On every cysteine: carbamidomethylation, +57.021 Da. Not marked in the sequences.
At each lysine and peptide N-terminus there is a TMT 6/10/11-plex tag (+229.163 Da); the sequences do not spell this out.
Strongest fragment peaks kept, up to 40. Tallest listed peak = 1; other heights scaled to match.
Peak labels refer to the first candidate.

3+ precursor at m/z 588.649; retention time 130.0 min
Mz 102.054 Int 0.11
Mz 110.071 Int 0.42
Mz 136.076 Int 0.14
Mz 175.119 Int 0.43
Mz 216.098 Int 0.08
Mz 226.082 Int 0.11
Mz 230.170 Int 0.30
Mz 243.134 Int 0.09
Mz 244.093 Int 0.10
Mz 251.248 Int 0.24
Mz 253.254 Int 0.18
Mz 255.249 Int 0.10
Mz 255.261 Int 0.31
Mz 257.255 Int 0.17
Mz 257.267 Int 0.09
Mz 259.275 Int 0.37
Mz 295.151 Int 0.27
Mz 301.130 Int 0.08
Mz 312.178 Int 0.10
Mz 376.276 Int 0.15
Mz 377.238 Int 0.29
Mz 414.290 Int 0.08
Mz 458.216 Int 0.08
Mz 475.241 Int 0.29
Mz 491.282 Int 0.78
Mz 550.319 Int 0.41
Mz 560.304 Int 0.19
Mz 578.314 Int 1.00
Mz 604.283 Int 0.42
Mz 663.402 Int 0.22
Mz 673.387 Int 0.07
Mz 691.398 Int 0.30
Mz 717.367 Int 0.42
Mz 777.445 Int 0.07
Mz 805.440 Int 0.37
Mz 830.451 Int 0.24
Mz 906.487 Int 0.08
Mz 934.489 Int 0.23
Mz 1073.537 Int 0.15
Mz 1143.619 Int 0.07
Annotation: y1 +R (175.119), y2 +H (312.178), y3 +Y (475.241), y4 +E (604.283), y5 +I (717.367), y6 +L (830.451), y8 +NE (1073.537), b1 +F (377.238), b2 +N (491.282), b3 +S (578.314), b4 +I (691.398), b5 +N (805.440), b6 +E (934.489), y2-NH3 (295.151), y3-NH3 (458.216), b3-H2O (560.304), b4-H2O (673.387), b8-NH3 (1143.619), a3 (550.319), a4 (663.402), a5 (777.445), a6 (906.487), NE-CO internal (216.098), NE-H2O internal (226.082), EL internal (243.134), NE internal (244.093), YH internal (301.130), imm(E) (102.054), imm(H) (110.071), imm(Y) (136.076), whole tag (230.170)
Proposed sequence: FNSINELIEYHR
Probability: 99%
PTMs: only the fixed ones | Molecular formula: C77[13C]4H123N20[15N]O23 | Cleavages seen: 11 of 11

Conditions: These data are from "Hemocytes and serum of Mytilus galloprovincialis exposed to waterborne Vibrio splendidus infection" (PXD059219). Biological source: Mytilus galloprovincialis. Sample conditions: run type: fraction series; material: hemocytes; tmt mix: 5 control and 5 Vibrio splendidus infected pools; fraction: high pH fraction 6. Digest: trypsin. For these measurements the instrument was LTQ Orbitrap Elite.